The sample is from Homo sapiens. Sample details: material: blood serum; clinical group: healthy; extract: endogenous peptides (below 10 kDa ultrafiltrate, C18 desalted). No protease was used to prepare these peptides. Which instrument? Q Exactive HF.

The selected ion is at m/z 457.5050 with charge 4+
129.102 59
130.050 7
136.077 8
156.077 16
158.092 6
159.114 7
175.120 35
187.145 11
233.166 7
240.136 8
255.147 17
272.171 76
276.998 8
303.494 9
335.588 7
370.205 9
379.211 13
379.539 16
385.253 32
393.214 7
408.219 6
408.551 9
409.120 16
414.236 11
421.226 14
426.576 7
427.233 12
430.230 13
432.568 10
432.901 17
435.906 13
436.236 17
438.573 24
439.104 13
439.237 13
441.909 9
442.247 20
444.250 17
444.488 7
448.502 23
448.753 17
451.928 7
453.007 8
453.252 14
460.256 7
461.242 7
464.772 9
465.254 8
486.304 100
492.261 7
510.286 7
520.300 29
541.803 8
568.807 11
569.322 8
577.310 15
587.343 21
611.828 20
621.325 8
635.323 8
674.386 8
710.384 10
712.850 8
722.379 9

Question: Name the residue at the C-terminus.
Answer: R, arginine.

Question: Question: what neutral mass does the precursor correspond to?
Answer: 1825.991 Da [(m/z − 1.00728) × 4].

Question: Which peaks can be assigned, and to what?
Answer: 486.304 -> y4, 272.171 -> y2, 175.120 -> y1, 385.253 -> y3, 520.300 -> b8^2, 587.343 -> y5, 611.828 -> b10-H2O^2, 255.147 -> y2-NH3, 577.310 -> b9^2, 453.252 -> precursor-NH3^4, 568.807 -> b9-NH3^2, 674.386 -> y6, 453.007 -> precursor-H2O^4, 159.114 -> a2, 158.092 -> y1-NH3

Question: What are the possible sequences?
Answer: SVRRPWEKNSTTLPR (prob. 0.99)

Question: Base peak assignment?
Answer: What appears at m/z 486.304 is y4, namely the last 4 residues (TLPR), charge 1+.

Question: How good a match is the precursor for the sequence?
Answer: The theoretical value, m/z 457.5051, yields a relative error of -0.1 ppm.

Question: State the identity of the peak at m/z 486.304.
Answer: At m/z 486.304 the ion is y4, which denotes the last 4 residues (TLPR), charge 1+.

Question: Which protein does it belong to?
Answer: Vasodilator-stimulated phosphoprotein (VASP, P50552), residues 305 to 319.